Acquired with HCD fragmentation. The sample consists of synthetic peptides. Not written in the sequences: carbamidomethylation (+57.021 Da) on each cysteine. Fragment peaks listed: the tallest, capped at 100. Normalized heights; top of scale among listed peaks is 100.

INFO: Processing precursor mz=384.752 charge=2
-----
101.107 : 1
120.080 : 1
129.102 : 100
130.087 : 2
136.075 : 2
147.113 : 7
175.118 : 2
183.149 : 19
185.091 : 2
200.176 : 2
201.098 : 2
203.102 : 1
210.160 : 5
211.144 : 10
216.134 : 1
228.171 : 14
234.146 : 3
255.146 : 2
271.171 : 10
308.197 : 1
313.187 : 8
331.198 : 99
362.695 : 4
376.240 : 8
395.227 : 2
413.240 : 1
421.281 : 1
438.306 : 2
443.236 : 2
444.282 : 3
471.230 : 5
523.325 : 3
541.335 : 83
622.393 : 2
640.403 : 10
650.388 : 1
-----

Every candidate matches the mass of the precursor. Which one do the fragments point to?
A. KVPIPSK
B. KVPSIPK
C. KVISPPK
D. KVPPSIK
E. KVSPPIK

Answer: A

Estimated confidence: 99%
Marked peaks:
129.102: y1-H2O+
331.198: y3+
541.335: y5+
228.171: b2+
640.403: y6+
271.171: y5++
211.144: b2-NH3+
313.187: y3-H2O+
376.240: p-NH3++
147.113: y1+
210.160: b2-H2O+
444.282: y4+
523.325: y5-H2O+
234.146: y2+
130.087: y1-NH3+
200.176: a2+
438.306: b4+
395.227: int(PIPS)
185.091: int(PS)
622.393: b6+
308.197: b3-NH3+
101.107: a1+
421.281: b4-NH3+
216.134: y2-H2O+